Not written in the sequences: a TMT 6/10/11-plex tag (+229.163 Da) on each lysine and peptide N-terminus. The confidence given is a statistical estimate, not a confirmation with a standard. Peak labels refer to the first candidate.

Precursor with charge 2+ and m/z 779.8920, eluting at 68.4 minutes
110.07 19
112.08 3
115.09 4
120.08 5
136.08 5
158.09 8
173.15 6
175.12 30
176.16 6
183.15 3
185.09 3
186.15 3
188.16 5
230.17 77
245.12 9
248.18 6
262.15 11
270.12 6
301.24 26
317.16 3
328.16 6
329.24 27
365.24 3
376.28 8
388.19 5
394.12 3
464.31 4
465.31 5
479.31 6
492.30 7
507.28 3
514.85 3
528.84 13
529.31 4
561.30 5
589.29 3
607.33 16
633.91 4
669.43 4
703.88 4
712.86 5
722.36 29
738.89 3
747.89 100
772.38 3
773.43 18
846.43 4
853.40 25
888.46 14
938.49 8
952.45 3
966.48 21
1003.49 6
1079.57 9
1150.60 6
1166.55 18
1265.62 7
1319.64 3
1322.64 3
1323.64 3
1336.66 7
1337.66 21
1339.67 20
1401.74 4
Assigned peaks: 175.12 y1, 262.15 y2, 952.45 y8, 329.24 b1, 492.30 b2, 607.33 b3, 722.36 b4, 853.40 b5, 966.48 b6, 1079.57 b7, 1150.60 b8, 158.09 y1-NH3, 245.12 y2-NH3, 529.31 y5-CH4SO, 773.43 y7-CH4SO, 888.46 y8-CH4SO, 1003.49 y9-CH4SO, 1166.55 y10-CH4SO, 301.24 a1, 464.31 a2, 938.49 a6, 747.89 p-CH4SO++, 394.12 int(YDD), 136.08 Imm-Y, 230.17 intact tag
Suggested sequence: VYDDMILAM[Oxidation]SR - 99%
Modifications: oxidation on M9; Formula: C64[13C]4H112N15[15N]O21S2; Bonds covered: 10 of 10; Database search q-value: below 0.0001; Source protein: Myomesin 2 (MYOM2, F7AS17); Protein positions: 1245-1255; Organism: Equus caballus; Order taken from the database: none

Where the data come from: The sample is from Equus caballus. Recorded for this sample: strain: Warmblood; material: gluteus medius muscle; mixed groups: myofibrillar myopathy and control horses in one TMT10 set; extract: RIPA buffer protein extract, tryptic peptides. Proteolytic enzyme: trypsin. Spectra were acquired on Q Exactive HF.